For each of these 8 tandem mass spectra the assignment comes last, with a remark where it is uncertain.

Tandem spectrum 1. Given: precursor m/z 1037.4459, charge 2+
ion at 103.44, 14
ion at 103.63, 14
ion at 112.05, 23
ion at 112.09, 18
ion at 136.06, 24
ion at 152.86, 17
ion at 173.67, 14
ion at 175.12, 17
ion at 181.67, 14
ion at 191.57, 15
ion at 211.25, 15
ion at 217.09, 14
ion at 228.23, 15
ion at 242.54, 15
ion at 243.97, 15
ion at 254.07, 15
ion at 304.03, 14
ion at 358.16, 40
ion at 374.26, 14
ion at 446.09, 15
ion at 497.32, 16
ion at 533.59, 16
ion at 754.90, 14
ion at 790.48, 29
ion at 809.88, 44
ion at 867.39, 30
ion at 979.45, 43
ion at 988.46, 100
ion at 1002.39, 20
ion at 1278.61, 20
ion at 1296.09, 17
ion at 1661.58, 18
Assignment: no reliable match

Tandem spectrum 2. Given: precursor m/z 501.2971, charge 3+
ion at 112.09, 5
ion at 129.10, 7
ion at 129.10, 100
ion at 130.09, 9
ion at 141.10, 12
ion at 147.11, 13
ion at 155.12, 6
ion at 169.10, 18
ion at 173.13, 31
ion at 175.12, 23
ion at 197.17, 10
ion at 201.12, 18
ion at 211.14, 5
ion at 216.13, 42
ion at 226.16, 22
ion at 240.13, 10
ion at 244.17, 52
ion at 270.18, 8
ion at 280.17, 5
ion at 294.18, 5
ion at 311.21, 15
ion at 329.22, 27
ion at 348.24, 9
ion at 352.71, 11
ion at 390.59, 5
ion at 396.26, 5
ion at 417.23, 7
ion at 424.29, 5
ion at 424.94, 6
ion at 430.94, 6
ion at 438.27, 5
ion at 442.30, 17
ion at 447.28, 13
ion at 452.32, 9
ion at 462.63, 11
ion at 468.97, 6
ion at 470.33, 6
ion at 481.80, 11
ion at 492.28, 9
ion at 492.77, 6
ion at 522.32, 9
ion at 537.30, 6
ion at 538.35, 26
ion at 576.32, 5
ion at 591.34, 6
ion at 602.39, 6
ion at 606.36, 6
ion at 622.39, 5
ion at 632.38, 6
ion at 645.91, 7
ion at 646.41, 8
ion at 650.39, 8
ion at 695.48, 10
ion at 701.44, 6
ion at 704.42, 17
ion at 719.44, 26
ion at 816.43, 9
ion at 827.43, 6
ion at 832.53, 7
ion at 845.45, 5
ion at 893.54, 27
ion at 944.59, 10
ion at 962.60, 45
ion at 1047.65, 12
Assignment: LSKIPST[Phospho]PKLIPK (good, 85%); LSKIPS[Phospho]TPKLIPK (speculative, 15%)
Formula: C67H121N16O20P | Share of listed intensity explained: 53% | Protein's organism: Homo sapiens
Ions assigned for the first candidate:
ion at 112.09, 5 "unknown"
ion at 129.10, 7 "unknown"
ion at 129.10, 100 "y1-H2O"
ion at 130.09, 9 "y1-NH3"
ion at 141.10, 12 "unknown"
ion at 147.11, 13 "y1"
ion at 155.12, 6 "unknown"
ion at 169.10, 18 "unknown"
ion at 173.13, 31 "a2"
ion at 175.12, 23 "unknown"
ion at 197.17, 10 "unknown"
ion at 201.12, 18 "b2"
ion at 211.14, 5 "unknown"
ion at 216.13, 42 "unknown"
ion at 226.16, 22 "y2-H2O"
ion at 240.13, 10 "unknown"
ion at 244.17, 52 "y2"
ion at 270.18, 8 "b5++"
ion at 280.17, 5 "unknown"
ion at 294.18, 5 "unknown"
ion at 311.21, 15 "b3-H2O"
ion at 329.22, 27 "b3"
ion at 348.24, 9 "y6++"
ion at 352.71, 11 "unknown"
ion at 390.59, 5 "unknown"
ion at 396.26, 5 "unknown"
ion at 417.23, 7 "unknown"
ion at 424.29, 5 "b4-H2O"
ion at 424.94, 6 "unknown"
ion at 430.94, 6 "unknown"
ion at 438.27, 5 "unknown"
ion at 442.30, 17 "b4"
ion at 447.28, 13 "unknown"
ion at 452.32, 9 "y4-H2O"
ion at 462.63, 11 "unknown"
ion at 468.97, 6 "unknown"
ion at 470.33, 6 "y4"
ion at 481.80, 11 "y9-H3PO4++"
ion at 492.28, 9 "unknown"
ion at 492.77, 6 "unknown"
ion at 522.32, 9 "unknown"
ion at 537.30, 6 "unknown"
ion at 538.35, 26 "y10-H3PO4++"
ion at 576.32, 5 "unknown"
ion at 591.34, 6 "unknown"
ion at 602.39, 6 "y11-H3PO4++"
ion at 606.36, 6 "unknown"
ion at 622.39, 5 "unknown"
ion at 632.38, 6 "unknown"
ion at 645.91, 7 "y12-H3PO4++"
ion at 646.41, 8 "y12-H3PO4++ M+1"
ion at 650.39, 8 "unknown"
ion at 695.48, 10 "y6"
ion at 701.44, 6 "unknown"
ion at 704.42, 17 "unknown"
ion at 719.44, 26 "unknown"
ion at 816.43, 9 "unknown"
ion at 827.43, 6 "unknown"
ion at 832.53, 7 "unknown"
ion at 845.45, 5 "unknown"
ion at 893.54, 27 "unknown"
ion at 944.59, 10 "unknown"
ion at 962.60, 45 "y9-H3PO4"
ion at 1047.65, 12 "b10-H3PO4"

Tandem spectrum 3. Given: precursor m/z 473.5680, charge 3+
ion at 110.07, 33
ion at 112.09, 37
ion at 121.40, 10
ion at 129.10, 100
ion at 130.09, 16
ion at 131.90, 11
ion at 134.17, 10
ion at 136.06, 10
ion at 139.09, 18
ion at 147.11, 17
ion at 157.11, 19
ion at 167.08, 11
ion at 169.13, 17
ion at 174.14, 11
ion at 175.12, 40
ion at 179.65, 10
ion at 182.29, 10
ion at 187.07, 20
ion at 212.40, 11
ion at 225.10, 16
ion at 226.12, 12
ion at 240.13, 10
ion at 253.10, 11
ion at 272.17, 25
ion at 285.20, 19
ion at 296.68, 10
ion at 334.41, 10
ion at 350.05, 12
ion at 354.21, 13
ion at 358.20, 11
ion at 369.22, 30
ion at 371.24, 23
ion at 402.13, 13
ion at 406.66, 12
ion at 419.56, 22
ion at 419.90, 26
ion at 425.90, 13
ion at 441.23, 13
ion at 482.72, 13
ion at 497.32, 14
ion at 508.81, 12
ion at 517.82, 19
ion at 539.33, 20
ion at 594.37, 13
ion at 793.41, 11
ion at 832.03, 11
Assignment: no reliable match

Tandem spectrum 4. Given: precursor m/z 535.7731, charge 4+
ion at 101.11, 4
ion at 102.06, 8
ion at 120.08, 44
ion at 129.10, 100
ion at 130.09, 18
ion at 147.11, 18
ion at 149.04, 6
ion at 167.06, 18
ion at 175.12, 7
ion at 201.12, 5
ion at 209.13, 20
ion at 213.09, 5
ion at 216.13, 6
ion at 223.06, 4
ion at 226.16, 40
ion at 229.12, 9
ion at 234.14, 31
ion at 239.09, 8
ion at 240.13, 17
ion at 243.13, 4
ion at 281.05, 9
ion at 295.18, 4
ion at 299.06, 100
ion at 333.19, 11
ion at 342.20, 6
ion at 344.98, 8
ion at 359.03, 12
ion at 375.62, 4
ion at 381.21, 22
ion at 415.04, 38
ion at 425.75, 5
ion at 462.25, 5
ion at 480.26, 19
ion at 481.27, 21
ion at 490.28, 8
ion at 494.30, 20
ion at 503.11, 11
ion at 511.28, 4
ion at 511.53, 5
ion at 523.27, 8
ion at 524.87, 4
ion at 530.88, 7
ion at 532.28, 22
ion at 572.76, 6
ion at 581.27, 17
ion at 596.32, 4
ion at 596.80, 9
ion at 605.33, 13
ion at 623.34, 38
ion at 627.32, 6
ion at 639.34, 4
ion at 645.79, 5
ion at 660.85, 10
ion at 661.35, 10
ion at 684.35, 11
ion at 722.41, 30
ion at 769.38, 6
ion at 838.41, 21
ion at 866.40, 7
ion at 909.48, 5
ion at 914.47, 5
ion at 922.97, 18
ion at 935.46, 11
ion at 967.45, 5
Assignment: KPS[Phospho]ASERLPDEKVELFSK (fair, 65%); KPSAS[Phospho]ERLPDEKVELFSK (speculative, 35%)
Protein's organism: Homo sapiens
Ions assigned for the first candidate:
ion at 101.11, 4 "a1"
ion at 102.06, 8 "Imm-E"
ion at 120.08, 44 "Imm-F"
ion at 129.10, 100 "y1-H2O"
ion at 130.09, 18 "y1-NH3"
ion at 147.11, 18 "y1"
ion at 149.04, 6 "unknown"
ion at 167.06, 18 "unknown"
ion at 175.12, 7 "unknown"
ion at 201.12, 5 "internal VE-CO"
ion at 209.13, 20 "b2-NH3"
ion at 213.09, 5 "internal PD"
ion at 216.13, 6 "y2-H2O"
ion at 223.06, 4 "unknown"
ion at 226.16, 40 "b2"
ion at 229.12, 9 "internal VE"
ion at 234.14, 31 "y2"
ion at 239.09, 8 "unknown"
ion at 240.13, 17 "unknown"
ion at 243.13, 4 "internal EL"
ion at 281.05, 9 "unknown"
ion at 295.18, 4 "b3-H3PO4"
ion at 299.06, 100 "unknown"
ion at 333.19, 11 "unknown"
ion at 342.20, 6 "internal VEL"
ion at 344.98, 8 "unknown"
ion at 359.03, 12 "unknown"
ion at 375.62, 4 "unknown"
ion at 381.21, 22 "y3"
ion at 415.04, 38 "unknown"
ion at 425.75, 5 "y7++"
ion at 462.25, 5 "unknown"
ion at 480.26, 19 "unknown"
ion at 481.27, 21 "y8-H2O++"
ion at 490.28, 8 "y8++"
ion at 494.30, 20 "y4"
ion at 503.11, 11 "unknown"
ion at 511.28, 4 "parent-H3PO4++++"
ion at 511.53, 5 "parent-H3PO4++++ M+1"
ion at 523.27, 8 "unknown"
ion at 524.87, 4 "unknown"
ion at 530.88, 7 "unknown"
ion at 532.28, 22 "b10-H3PO4++"
ion at 572.76, 6 "b10-NH3++"
ion at 581.27, 17 "b10++"
ion at 596.32, 4 "y10++"
ion at 596.80, 9 "b11-H3PO4++"
ion at 605.33, 13 "y5-H2O"
ion at 623.34, 38 "y5"
ion at 627.32, 6 "unknown"
ion at 639.34, 4 "unknown"
ion at 645.79, 5 "b11++"
ion at 660.85, 10 "b12-H3PO4++"
ion at 661.35, 10 "b12-H3PO4++ M+1"
ion at 684.35, 11 "unknown"
ion at 722.41, 30 "y6"
ion at 769.38, 6 "unknown"
ion at 838.41, 21 "unknown"
ion at 866.40, 7 "unknown"
ion at 909.48, 5 "unknown"
ion at 914.47, 5 "unknown"
ion at 922.97, 18 "unknown"
ion at 935.46, 11 "unknown"
ion at 967.45, 5 "unknown"

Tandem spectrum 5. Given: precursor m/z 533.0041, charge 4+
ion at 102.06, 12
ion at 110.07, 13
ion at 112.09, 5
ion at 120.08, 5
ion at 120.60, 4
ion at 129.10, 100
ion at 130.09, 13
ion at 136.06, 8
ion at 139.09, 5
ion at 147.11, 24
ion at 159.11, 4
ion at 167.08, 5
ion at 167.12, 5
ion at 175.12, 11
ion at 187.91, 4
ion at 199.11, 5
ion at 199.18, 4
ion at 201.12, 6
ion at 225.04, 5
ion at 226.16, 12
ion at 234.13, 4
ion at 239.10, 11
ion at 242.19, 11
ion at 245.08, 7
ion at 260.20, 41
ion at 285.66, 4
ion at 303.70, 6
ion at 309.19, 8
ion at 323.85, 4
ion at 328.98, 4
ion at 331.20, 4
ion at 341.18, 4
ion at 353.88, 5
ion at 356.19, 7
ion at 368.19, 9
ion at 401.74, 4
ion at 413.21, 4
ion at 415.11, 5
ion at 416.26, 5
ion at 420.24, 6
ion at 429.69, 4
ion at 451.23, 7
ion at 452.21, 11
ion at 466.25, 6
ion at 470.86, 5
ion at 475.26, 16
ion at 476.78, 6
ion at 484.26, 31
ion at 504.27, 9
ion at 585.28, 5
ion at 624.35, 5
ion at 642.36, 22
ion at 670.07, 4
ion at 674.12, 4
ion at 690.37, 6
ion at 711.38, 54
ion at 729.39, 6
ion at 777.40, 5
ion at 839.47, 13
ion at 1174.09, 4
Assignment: no peptide assigned

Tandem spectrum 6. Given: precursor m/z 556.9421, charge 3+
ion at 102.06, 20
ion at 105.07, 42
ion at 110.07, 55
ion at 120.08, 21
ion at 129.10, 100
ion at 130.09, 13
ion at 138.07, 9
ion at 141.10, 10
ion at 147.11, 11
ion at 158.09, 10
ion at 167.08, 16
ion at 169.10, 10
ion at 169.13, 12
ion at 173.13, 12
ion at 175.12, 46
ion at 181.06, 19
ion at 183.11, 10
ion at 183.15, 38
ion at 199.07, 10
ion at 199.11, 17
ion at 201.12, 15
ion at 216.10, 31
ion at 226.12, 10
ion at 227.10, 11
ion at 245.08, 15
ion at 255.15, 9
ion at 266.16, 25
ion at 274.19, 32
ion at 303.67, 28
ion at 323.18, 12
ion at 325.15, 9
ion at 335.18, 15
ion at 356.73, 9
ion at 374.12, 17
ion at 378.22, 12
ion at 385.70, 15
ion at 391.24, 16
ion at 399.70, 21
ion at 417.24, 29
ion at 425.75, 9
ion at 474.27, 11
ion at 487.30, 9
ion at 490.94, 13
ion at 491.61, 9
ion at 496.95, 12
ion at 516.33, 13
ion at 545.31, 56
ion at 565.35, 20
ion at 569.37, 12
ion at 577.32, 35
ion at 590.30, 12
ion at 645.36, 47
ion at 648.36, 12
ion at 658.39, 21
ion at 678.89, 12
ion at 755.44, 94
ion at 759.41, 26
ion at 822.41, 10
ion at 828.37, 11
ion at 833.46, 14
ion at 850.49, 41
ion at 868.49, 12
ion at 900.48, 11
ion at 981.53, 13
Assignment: HKPGST[Phospho]PEPIAAEVR (fair, 70%); HKPGS[Phospho]TPEPIAAEVR (speculative, 25%)
Protein's organism: Homo sapiens
Ions assigned for the first candidate:
ion at 102.06, 20 "Imm-E"
ion at 105.07, 42 "unknown"
ion at 110.07, 55 "Imm-H"
ion at 120.08, 21 "unknown"
ion at 129.10, 100 "unknown"
ion at 130.09, 13 "unknown"
ion at 138.07, 9 "unknown"
ion at 141.10, 10 "unknown"
ion at 147.11, 11 "unknown"
ion at 158.09, 10 "y1-NH3"
ion at 167.08, 16 "unknown"
ion at 169.10, 10 "unknown"
ion at 169.13, 12 "unknown"
ion at 173.13, 12 "unknown"
ion at 175.12, 46 "y1"
ion at 181.06, 19 "unknown"
ion at 183.11, 10 "unknown"
ion at 183.15, 38 "unknown"
ion at 199.07, 10 "unknown"
ion at 199.11, 17 "unknown"
ion at 201.12, 15 "unknown"
ion at 216.10, 31 "unknown"
ion at 226.12, 10 "unknown"
ion at 227.10, 11 "unknown"
ion at 245.08, 15 "unknown"
ion at 255.15, 9 "unknown"
ion at 266.16, 25 "b2"
ion at 274.19, 32 "y2"
ion at 303.67, 28 "unknown"
ion at 323.18, 12 "unknown"
ion at 325.15, 9 "unknown"
ion at 335.18, 15 "unknown"
ion at 356.73, 9 "unknown"
ion at 374.12, 17 "unknown"
ion at 378.22, 12 "y7++"
ion at 385.70, 15 "unknown"
ion at 391.24, 16 "unknown"
ion at 399.70, 21 "unknown"
ion at 417.24, 29 "unknown"
ion at 425.75, 9 "unknown"
ion at 474.27, 11 "y4"
ion at 487.30, 9 "unknown"
ion at 490.94, 13 "unknown"
ion at 491.61, 9 "unknown"
ion at 496.95, 12 "unknown"
ion at 516.33, 13 "unknown"
ion at 545.31, 56 "y5"
ion at 565.35, 20 "unknown"
ion at 569.37, 12 "unknown"
ion at 577.32, 35 "unknown"
ion at 590.30, 12 "b6-H3PO4"
ion at 645.36, 47 "unknown"
ion at 648.36, 12 "unknown"
ion at 658.39, 21 "y6"
ion at 678.89, 12 "unknown"
ion at 755.44, 94 "y7"
ion at 759.41, 26 "unknown"
ion at 822.41, 10 "unknown"
ion at 828.37, 11 "unknown"
ion at 833.46, 14 "unknown"
ion at 850.49, 41 "unknown"
ion at 868.49, 12 "unknown"
ion at 900.48, 11 "unknown"
ion at 981.53, 13 "y9"

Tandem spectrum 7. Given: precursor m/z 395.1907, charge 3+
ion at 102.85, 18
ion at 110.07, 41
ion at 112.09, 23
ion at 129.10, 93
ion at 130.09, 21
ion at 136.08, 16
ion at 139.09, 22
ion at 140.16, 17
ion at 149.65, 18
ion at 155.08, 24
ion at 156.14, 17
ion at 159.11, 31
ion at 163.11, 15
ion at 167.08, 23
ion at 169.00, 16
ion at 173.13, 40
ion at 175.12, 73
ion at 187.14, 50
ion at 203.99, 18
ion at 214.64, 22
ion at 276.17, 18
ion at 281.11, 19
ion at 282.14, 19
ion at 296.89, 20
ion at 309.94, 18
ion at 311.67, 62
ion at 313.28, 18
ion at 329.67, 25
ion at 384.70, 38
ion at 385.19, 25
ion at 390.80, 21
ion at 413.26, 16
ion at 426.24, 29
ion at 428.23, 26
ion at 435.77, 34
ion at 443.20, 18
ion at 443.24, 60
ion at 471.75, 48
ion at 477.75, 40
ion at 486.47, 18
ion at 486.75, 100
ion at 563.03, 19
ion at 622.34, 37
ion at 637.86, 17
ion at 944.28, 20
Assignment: unassigned

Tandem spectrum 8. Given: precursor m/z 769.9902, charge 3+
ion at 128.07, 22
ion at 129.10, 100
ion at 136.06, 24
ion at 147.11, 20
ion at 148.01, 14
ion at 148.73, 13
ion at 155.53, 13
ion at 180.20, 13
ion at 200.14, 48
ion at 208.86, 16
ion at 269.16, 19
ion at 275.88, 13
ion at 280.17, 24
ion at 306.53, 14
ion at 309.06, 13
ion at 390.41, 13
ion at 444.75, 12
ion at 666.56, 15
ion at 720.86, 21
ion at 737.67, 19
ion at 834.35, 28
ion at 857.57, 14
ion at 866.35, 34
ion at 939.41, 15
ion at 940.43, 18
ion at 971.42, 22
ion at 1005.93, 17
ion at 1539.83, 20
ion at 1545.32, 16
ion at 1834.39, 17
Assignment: no reliable match

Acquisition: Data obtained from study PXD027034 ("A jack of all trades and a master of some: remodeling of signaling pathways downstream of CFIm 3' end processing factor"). Species sampled: Homo sapiens. Acquisition instrument: Q Exactive HF.